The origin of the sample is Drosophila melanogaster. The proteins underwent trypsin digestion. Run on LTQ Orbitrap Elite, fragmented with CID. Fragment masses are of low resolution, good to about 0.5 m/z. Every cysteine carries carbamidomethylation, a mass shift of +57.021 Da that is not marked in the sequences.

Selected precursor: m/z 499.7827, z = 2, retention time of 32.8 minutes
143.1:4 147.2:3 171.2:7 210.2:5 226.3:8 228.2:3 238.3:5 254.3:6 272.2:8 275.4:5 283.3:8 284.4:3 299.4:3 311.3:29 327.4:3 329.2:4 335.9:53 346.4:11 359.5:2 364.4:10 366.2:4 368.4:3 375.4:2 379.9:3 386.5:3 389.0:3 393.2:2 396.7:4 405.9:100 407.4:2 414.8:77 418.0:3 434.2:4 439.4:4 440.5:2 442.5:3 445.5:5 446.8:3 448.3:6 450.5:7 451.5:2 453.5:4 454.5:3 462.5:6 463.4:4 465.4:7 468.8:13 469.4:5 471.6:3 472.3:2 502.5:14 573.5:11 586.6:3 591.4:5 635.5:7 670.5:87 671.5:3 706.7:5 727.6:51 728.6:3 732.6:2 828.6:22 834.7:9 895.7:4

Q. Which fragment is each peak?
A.
| m/z | ion |
|---|---|
| 405.9 | y10-H2O++ |
| 670.5 | y8 |
| 414.8 | y10++ |
| 335.9 | y8++ |
| 727.6 | y9 |
| 311.3 | b4-H2O |
| 828.6 | y10 |
| 502.5 | y6 |
| 573.5 | y7 |
| 346.4 | y4 |
| 364.4 | y9++ |
| 834.7 | b11-H2O |
| 272.2 | b3 |
| 635.5 | b8-H2O |
| 171.2 | b2 |
| 254.3 | b3-H2O |
| 469.4 | a6 |
| 275.4 | y3 |
| 445.5 | y5 |
| 728.6 | y9 M+1 |
| 671.5 | y8 M+1 |
| 147.2 | y1 |

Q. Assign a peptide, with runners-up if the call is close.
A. GLTGPAGVAGAK
Assignment confidence: confident

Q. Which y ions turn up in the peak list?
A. y1, y3, y4, y5, y6, y7, y8, y9 and y10.